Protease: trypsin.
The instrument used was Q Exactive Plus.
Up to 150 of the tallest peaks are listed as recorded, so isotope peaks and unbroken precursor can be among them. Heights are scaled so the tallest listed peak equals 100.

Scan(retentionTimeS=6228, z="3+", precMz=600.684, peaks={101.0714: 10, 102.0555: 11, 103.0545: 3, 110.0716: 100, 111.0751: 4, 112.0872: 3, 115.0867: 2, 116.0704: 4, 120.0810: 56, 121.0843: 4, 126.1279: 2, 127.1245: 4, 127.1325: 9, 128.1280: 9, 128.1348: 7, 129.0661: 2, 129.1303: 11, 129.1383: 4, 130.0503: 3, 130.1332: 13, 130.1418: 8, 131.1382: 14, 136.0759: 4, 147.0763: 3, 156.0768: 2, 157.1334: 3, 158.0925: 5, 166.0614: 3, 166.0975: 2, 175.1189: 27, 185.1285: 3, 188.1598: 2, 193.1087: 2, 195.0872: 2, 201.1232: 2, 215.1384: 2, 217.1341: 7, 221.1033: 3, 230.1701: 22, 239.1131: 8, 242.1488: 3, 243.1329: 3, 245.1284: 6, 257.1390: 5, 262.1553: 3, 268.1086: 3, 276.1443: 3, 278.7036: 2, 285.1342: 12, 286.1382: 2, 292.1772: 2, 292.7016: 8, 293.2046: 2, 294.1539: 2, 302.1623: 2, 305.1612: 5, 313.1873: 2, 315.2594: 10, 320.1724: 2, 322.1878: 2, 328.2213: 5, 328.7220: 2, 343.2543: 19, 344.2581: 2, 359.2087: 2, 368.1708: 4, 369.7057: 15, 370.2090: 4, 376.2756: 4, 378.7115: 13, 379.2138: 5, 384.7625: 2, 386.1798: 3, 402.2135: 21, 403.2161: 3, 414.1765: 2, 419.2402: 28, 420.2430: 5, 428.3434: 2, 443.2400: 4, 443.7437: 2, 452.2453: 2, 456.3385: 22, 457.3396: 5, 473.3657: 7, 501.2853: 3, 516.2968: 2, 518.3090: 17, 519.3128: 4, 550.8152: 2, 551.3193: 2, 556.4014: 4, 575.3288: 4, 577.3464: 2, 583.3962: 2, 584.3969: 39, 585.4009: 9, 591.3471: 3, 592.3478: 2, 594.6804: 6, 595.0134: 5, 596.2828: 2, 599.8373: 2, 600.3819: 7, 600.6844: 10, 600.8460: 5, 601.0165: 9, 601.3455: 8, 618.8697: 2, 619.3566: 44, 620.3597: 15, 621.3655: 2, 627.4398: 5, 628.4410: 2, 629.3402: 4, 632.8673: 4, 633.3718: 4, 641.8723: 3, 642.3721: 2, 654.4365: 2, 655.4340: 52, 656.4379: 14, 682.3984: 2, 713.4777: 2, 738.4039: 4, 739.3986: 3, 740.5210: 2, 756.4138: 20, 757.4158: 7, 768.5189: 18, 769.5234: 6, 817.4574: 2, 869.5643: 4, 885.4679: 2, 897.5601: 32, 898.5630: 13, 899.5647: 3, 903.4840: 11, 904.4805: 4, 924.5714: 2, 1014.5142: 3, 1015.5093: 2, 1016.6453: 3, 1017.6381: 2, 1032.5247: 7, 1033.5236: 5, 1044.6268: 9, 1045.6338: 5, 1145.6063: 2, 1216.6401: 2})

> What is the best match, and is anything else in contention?
(tmt)-ILQALEFHTVPFR [confident]

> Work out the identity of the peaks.
Imm-H (110.0716) | Imm-F (120.0810) | b4 (655.4340) | y5 (619.3566) | b3 (584.3969) | b6 (897.5601) | y3 (419.2402) | y1 (175.1189) | whole tag (230.1701) | b2 (456.3385) | y3-NH3 (402.2135) | y6 (756.4138) | b1 (343.2543) | b5 (768.5189) | y4 (518.3090) | y6-H2O(2+) (369.7057) | y5 M+1 (620.3597) | b4 M+1 (656.4379) | tag reporter (131.1382) | y6(2+) (378.7115) | b6 M+1 (898.5630) | tag reporter (130.1332) | int. FH (285.1342) | tag reporter (129.1303) | y7 (903.4840) | Imm-E (102.0555) | p(3+) (600.6844) | a1 (315.2594) | Imm-Q (101.0714) | tag reporter (127.1325) | b7 (1044.6268) | b3 M+1 (585.4009) | tag reporter (128.1280) | p(3+) M+1 (601.0165) | p(3+) M+2 (601.3455) | int. HT (239.1131) | tag reporter (130.1418) | y8 (1032.5247) | tag reporter (128.1348) | int. PF-CO (217.1341) | y6 M+1 (757.4158) | b5 M+1 (769.5234) | int. PF (245.1284) | p-H2O(3+) (594.6804) | y3 M+1 (420.2430) | int. FH-CO (257.1390) | y8 M+1 (1033.5236) | y1-NH3 (158.0925) | a4 (627.4398) | b7 M+1 (1045.6338) | p-H2O(3+) M+1 (595.0134) | y2-NH3 (305.1612) | y6(2+) M+1 (379.2138) | b2 M+1 (457.3396) | tag reporter (127.1245) | y7 M+1 (904.4805) | y7-H2O(2+) (443.2400) | Imm-F M+1 (121.0843) | y4 M+1 (519.3128) | b9-H2O(2+) (632.8673) | y6-H2O (738.4039) | tag reporter (129.1383) | a6 (869.5643) | Imm-H M+1 (111.0751) | a3 (556.4014) | y6-H2O(2+) M+1 (370.2090) | int. FHT-H2O (368.1708) | b9-H2O(2+) M+1 (633.3718) | int. AL-CO (157.1334) | b8(2+) (591.3471) | int. HT-H2O (221.1033) | int. LQ (242.1488) | int. LE (243.1329) | b6 M+2 (899.5647) | Imm-R-NH3 (112.0872) | y3-NH3 M+1 (403.2161) | int. FHT (386.1798) | y8-H2O (1014.5142) | int. AL (185.1285) | y4-NH3 (501.2853) | b9(2+) (641.8723) | tag reporter (126.1279) | a5 (740.5210) | b1 M+1 (344.2581) | y10 (1216.6401) | y2 (322.1878) | b9(2+) M+1 (642.3721) | y9 (1145.6063) | b10-H2O(2+) (682.3984) | y7-H2O(2+) M+1 (443.7437) | a4 M+1 (628.4410) | y7(2+) (452.2453) | int. FH M+1 (286.1382) | int. LE-CO (215.1384) | int. EFH (414.1765) | y8-H2O M+1 (1015.5093) | y7-H2O (885.4679) | int. TV (201.1232) | a2 (428.3434) | y5 M+2 (621.3655) | int. LQA (313.1873)

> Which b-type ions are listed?
b1, b2, b3, b4, b5, b6, b7, b8 and b9.

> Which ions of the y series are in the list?
y1, y2, y3, y4, y5, y6, y7, y8, y9 and y10.

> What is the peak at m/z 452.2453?
The ion y7(2+) accounts for m/z 452.2453: the last 7 residues (FHTVPFR), charge 2+.

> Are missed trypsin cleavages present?
Zero missed sites.